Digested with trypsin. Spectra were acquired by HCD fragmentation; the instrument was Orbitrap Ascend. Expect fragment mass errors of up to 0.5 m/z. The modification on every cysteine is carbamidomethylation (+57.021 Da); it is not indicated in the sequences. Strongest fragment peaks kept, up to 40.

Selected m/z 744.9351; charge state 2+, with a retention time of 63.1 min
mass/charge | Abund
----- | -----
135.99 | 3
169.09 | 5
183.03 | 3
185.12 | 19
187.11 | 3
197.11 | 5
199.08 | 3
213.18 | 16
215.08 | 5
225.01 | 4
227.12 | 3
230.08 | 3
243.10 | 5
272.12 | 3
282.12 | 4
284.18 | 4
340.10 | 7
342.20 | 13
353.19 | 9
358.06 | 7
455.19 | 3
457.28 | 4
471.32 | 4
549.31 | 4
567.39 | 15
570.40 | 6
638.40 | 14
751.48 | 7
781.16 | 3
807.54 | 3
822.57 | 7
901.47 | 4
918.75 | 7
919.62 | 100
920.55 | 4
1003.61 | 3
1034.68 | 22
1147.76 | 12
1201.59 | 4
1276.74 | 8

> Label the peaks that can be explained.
{"y1": 185.12, "y2": 272.12, "y5": 567.39, "y6": 638.40, "y7": 751.48, "y8": 822.57, "y9": 919.62, "y10": 1034.68, "y11": 1147.76, "b2": 213.18, "b3": 342.20, "b4": 455.19, "b5": 570.40, "y3-H2O": 353.19, "y5-H2O": 549.31, "y9 13C": 920.55}

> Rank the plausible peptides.
VLELDPALAPVVSR[Label:13C(6)15N(4)] [99%]

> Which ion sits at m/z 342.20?
The peak at m/z 342.20 comes from b3, that is, the first 3 residues (VLE), charge 1+.

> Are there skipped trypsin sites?
There are none.

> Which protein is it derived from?
AH receptor-interacting protein (AIP, O00170), residues 291 to 304.

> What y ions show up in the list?
y1, y2, y5, y6, y7, y8, y9, y10 and y11.